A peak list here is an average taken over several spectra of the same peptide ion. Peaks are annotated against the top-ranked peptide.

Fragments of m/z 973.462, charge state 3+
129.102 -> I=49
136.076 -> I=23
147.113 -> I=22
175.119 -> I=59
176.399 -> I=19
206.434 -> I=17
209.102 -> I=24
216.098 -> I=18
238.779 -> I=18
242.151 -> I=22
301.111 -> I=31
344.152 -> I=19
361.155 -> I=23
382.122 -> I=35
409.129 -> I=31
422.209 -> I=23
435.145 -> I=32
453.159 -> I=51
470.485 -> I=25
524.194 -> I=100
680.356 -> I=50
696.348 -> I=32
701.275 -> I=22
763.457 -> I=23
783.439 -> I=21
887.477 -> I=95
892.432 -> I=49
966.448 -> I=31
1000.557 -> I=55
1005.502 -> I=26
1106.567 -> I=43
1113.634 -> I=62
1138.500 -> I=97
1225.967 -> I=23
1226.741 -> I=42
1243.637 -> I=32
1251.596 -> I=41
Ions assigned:
b5	524.194
y1	175.119
b4	453.159
y5	680.356
y7	892.432
y9	1106.567
b3	382.122
y10	1243.637
b4-H2O	435.145
y8	1005.502
imm Y	136.076
Ranked matches:
#1 C[Pyro-carbamidomethyl]HTAAYPKPVDVN[Deamidated]THHTLPDFIMNR, fairly confident, 90%
Bond coverage: 9 of 24
Source protein: Aconitate hydratase B (acnB, P36683)
Protein's organism: Escherichia coli

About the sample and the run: The material is from Escherichia coli. The fragments were produced by HCD.